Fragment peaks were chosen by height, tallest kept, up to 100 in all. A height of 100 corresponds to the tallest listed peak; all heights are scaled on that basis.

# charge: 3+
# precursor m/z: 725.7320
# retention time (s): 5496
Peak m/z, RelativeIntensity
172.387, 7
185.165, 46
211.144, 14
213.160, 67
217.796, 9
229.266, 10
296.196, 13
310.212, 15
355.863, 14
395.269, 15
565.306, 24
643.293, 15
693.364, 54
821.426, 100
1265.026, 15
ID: LVLSLPLVAM[Oxidation]DSVGAGAGSFVR
Confidence: low
Next best: none
Assigned peaks: 185.165 = a2 | 211.144 = LP internal | 213.160 = b2 | 310.212 = PLV internal | 395.269 = b4-H2O | 565.306 = y5 | 693.364 = y7 | 821.426 = y9

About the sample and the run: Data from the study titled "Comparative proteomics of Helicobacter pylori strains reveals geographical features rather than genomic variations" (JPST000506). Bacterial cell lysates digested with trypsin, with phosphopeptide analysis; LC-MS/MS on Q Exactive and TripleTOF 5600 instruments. The sample: organism: Helicobacter pylori. Digestion: trypsin.